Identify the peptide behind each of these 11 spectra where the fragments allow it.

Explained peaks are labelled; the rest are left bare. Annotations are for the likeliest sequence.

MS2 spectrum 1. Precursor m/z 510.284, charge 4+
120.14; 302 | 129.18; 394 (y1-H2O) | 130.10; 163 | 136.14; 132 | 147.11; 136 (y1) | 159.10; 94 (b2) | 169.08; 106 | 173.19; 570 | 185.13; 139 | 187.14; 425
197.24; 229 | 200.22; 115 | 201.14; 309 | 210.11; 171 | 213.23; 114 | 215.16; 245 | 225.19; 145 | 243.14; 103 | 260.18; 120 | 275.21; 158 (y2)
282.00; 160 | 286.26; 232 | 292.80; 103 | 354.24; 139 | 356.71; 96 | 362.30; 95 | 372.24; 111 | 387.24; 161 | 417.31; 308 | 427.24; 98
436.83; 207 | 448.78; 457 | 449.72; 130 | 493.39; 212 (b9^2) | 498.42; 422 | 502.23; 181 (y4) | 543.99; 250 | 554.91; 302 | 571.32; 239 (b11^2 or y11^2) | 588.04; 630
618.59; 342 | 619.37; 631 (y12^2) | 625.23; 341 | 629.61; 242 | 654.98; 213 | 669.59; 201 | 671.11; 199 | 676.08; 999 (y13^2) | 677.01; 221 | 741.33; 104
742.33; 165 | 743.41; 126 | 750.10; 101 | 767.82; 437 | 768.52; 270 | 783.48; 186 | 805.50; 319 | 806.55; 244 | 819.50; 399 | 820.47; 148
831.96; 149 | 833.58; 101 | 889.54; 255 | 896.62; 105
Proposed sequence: SASTLC[+125.0477]LPSVGAARPQVKK (0.90); EIEGEEIEIVLAKPPDKK with an M+1 precursor (0.05)

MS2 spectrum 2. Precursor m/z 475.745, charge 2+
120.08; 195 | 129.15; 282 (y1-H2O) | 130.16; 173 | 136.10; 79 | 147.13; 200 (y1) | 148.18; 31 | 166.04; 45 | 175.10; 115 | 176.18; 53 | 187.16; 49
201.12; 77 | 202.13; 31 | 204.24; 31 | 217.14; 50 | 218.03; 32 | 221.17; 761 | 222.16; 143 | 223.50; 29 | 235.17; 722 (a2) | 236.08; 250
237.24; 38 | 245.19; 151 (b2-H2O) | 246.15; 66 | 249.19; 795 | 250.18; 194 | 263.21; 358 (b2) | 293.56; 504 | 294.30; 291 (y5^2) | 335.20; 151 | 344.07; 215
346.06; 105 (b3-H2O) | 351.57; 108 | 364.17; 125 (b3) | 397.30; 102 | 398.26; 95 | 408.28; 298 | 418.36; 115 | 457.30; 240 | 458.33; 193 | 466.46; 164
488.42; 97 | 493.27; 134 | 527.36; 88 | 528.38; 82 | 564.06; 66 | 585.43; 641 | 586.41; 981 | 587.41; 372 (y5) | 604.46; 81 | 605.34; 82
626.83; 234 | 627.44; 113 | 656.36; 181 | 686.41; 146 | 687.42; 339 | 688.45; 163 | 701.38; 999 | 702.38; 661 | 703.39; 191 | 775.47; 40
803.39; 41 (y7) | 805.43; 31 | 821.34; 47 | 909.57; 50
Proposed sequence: FDTPLETK (0.85); something unlisted (0.15)

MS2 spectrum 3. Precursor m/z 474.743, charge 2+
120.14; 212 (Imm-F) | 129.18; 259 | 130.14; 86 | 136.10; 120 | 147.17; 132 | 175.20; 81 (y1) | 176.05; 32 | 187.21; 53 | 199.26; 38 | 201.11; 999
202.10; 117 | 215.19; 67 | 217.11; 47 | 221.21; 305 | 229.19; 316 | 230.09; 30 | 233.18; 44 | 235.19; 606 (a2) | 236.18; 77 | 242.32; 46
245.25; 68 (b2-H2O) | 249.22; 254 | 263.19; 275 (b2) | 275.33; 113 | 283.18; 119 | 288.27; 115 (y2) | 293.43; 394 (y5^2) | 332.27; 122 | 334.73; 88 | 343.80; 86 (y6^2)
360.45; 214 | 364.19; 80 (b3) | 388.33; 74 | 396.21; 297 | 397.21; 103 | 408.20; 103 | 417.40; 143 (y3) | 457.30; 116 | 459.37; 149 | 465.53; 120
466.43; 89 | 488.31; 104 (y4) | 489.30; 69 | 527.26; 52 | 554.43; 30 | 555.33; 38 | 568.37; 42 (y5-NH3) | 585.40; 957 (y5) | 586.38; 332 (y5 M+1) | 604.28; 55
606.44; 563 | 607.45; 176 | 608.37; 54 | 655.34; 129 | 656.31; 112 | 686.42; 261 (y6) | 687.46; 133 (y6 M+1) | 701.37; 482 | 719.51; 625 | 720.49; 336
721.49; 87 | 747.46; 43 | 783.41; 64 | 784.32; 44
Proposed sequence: DFTPAELR (0.90)

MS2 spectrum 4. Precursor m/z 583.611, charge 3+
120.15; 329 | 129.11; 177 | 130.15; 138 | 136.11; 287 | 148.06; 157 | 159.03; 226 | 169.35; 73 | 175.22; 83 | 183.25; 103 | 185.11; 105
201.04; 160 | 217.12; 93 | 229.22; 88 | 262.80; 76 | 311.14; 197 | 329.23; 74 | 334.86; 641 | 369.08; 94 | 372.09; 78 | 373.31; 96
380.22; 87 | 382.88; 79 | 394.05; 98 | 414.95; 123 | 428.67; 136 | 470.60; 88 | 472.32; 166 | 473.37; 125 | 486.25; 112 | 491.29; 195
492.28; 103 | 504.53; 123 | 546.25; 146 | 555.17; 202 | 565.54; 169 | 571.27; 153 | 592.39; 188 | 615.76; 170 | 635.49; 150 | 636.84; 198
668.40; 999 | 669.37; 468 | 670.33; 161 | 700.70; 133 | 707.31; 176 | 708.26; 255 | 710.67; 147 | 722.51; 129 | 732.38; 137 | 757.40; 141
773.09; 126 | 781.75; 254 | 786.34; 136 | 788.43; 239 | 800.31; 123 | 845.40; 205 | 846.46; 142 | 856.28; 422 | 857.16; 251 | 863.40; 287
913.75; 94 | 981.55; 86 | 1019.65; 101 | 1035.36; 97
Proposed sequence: no confident match

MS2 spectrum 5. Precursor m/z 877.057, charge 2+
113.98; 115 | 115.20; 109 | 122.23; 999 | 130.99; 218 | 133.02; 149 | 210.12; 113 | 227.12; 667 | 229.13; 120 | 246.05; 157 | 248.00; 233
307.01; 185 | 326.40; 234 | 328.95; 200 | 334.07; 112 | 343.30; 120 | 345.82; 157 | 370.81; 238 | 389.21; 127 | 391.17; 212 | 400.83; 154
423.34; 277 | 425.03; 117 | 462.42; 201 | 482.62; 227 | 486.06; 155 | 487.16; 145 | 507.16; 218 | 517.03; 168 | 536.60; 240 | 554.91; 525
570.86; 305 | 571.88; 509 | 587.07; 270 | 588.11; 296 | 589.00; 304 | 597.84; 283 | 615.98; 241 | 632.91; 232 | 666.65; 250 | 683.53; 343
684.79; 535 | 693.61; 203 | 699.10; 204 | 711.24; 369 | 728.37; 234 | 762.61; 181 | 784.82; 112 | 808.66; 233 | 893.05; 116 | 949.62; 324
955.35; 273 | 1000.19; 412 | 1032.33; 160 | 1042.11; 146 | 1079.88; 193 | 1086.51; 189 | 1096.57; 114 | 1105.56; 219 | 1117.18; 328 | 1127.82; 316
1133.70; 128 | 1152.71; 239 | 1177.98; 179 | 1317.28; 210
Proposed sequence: unassigned

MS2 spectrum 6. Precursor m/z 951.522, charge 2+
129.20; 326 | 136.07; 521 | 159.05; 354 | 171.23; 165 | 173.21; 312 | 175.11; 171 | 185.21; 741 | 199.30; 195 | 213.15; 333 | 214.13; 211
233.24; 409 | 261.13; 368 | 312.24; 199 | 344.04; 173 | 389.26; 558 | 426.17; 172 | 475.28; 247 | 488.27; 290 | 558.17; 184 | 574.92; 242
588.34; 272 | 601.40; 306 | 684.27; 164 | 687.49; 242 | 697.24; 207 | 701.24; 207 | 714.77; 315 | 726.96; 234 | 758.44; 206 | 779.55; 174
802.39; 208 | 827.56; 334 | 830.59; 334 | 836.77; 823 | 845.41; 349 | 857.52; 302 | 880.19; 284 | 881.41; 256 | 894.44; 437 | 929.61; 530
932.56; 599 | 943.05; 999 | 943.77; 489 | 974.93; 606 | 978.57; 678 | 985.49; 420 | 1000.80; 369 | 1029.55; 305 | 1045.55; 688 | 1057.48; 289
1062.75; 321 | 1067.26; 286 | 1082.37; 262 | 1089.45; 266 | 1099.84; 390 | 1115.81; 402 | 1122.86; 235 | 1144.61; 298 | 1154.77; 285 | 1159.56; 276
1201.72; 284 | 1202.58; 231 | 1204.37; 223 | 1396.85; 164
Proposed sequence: none found

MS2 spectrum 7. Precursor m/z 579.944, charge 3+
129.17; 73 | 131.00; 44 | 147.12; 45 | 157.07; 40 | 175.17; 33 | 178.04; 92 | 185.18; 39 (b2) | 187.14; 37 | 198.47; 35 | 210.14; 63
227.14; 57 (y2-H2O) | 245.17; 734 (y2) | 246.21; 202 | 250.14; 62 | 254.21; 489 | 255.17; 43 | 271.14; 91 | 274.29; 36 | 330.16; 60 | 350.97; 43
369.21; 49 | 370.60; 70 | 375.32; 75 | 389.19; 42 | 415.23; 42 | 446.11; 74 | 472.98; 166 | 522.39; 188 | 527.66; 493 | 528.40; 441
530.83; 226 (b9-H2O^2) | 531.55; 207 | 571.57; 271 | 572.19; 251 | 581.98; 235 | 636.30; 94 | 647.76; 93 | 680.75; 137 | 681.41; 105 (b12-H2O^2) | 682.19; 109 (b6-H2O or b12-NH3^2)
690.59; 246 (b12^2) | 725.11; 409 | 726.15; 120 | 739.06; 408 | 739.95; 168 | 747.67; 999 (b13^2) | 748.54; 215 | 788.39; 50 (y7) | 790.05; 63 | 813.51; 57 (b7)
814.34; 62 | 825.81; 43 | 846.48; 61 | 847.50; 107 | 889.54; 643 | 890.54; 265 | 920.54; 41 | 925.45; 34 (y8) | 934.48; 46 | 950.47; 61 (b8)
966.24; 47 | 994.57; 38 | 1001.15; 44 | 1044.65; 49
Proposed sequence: ALQHSYLHKDEGNPE (0.60); something unlisted (0.40)

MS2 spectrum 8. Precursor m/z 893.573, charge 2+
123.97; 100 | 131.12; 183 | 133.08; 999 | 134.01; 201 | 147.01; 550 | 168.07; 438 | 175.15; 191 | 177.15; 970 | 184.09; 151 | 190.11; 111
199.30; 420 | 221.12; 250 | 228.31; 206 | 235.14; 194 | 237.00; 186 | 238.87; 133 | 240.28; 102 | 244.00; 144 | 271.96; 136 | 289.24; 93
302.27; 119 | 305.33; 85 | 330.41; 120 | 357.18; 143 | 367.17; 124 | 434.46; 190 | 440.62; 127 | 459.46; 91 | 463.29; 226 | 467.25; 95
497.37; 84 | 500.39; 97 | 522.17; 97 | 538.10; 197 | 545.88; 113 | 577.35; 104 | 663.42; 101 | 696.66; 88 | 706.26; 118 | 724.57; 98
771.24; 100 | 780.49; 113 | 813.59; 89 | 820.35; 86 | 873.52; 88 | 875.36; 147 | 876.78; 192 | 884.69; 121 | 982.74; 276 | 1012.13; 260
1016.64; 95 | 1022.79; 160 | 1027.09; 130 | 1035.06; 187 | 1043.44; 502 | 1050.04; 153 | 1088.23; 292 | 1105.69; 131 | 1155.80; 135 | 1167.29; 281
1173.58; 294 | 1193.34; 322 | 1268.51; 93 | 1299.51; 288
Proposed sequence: unidentified

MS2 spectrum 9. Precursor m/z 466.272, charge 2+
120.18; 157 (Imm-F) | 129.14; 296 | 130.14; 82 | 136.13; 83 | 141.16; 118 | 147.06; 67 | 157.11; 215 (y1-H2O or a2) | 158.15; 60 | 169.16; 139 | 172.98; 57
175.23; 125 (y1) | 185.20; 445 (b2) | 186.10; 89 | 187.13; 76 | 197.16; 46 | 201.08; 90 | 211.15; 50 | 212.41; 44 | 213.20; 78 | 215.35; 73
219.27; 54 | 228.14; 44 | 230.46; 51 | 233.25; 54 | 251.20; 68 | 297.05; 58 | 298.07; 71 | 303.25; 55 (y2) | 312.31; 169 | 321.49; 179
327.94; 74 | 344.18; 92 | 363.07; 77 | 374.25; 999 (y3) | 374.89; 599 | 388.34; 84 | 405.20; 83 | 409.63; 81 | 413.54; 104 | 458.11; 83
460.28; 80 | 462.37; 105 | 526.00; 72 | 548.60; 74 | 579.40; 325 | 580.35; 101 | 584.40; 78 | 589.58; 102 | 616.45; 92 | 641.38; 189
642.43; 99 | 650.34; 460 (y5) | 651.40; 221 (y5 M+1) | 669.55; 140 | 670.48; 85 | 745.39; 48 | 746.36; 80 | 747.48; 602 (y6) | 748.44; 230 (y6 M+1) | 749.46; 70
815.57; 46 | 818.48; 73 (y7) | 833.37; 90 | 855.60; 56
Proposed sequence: LAPEFAKR (0.65); LAPAQYIR (0.20); something unlisted (0.15)

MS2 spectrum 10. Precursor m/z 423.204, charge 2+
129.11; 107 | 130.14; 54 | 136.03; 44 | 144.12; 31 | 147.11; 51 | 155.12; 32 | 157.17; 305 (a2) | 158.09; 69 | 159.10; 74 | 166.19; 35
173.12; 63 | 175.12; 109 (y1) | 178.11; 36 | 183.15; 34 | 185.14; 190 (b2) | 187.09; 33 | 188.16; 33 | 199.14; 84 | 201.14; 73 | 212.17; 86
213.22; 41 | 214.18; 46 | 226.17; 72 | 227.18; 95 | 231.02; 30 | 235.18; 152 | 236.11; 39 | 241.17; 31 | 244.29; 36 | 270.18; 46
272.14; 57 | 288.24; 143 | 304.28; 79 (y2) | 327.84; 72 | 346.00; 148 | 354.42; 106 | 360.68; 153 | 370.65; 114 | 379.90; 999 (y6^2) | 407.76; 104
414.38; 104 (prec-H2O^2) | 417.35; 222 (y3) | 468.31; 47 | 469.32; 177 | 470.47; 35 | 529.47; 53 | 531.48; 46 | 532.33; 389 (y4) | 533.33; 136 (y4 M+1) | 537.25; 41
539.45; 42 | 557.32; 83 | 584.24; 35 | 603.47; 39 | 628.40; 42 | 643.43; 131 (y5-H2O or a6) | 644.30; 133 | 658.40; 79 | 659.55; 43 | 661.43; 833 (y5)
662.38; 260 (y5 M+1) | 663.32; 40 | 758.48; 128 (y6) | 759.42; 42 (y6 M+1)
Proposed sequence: SPEDLER (0.95)

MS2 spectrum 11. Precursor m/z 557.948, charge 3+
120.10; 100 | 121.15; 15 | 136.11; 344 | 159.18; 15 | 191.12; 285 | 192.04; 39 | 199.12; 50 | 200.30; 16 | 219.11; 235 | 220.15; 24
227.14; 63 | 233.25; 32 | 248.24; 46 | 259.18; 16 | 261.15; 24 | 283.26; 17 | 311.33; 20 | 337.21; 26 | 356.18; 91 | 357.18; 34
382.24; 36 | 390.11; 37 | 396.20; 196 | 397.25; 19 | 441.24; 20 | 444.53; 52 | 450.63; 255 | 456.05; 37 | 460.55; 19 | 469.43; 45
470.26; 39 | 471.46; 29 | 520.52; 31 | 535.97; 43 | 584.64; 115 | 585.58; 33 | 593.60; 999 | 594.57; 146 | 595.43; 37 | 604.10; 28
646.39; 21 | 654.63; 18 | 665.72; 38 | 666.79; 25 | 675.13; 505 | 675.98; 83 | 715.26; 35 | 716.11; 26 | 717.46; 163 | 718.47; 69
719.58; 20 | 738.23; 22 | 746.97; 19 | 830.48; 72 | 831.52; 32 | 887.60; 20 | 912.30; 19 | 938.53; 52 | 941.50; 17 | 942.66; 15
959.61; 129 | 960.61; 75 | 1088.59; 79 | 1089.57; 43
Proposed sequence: not identified

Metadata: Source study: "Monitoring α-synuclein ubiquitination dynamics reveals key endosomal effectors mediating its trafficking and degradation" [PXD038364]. The specimen is from Homo sapiens. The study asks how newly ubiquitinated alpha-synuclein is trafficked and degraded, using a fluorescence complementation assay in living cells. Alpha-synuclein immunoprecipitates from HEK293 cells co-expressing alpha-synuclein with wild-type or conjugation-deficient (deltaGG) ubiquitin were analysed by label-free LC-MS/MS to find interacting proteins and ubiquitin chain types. Protein cleavage by trypsin. Fragment m/z values are accurate only to about 0.5.